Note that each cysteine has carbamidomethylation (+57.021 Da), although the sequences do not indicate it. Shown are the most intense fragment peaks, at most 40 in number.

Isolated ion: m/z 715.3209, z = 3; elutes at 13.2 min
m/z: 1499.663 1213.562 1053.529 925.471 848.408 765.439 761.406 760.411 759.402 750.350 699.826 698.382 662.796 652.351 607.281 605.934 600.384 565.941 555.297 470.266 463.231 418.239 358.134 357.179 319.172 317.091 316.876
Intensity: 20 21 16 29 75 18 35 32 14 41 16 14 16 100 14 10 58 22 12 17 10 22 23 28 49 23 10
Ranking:
1. SSCNPVTGQCQCLPHVSGR	0.99
Calculated mass: 2142.9357 Da | Precursor error: +2.4 ppm | Matched intensity: 65% | Cleavages seen: 11 of 18 | Source protein: Laminin subunit gamma-1 (Lamc1, P02468) | Position in protein: 894-912 | Observed mass: 2142.941 Da | Termini: one end was not made by the enzyme
Fragment assignments:
mz,ion
317.09,b3-H2O+
319.17,y3+
418.24,y4+
463.23,y8++
555.30,y5+
607.28,y10++
652.35,y6+
662.80,y11-NH3++
699.83,y12++
750.35,y13++
765.44,y7+
848.41,y15++
925.47,y8+
1053.53,y9+
1213.56,y10+
1499.66,y13+

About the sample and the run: Sample species: Mus musculus. Sample conditions: strain: EB5 mouse embryonic stem cells expressing biotinylated dCas9; material: soluble chromatin; treatment: guide RNA targeting Nanog promoter (gRNA2); extract: streptavidin affinity purification, on-bead trypsin digestion. Protease for the digest: trypsin. Tandem mass spectra were obtained on Q Exactive by means of HCD fragmentation.